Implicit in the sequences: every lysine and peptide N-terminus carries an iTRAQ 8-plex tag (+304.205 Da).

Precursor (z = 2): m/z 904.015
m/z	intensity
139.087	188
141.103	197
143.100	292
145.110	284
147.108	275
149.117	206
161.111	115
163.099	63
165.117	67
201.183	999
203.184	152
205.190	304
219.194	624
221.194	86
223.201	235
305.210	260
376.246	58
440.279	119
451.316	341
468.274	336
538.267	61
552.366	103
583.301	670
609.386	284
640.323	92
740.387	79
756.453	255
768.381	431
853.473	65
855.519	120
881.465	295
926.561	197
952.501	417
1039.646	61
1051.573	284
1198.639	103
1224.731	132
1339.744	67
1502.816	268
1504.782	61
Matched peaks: 451.316: y1 | 552.366: y2 | 609.386: y3 | 756.453: y4 | 855.519: y5 | 926.561: y6 | 1039.646: y7 | 1224.731: y9 | 1339.744: y10 | 468.274: b1 | 583.301: b2 | 640.323: b3 | 768.381: b4 | 881.465: b5 | 952.501: b6 | 1051.573: b7 | 1198.639: b8 | 440.279: a1 | 740.387: a4 | 853.473: a5 | 305.210: intact tag
Sequence: YDGQIAVFGTK [99%]
Calculated monoisotopic mass: 1806.0137 Da
Explained intensity: 51%
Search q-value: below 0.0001

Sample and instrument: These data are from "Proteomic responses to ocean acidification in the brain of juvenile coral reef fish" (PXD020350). Source species: Acanthochromis polyacanthus. Sample details: material: whole brain; time: juvenile, 5 weeks old; extract: protein, tryptic peptides, SCX fractionated; mixed channels: control and elevated CO2 (short-term, long-term, inter-generational) for sensitive and tolerant parental phenotypes. Proteins were proteolysed with trypsin. Instrument = Q Exactive HF.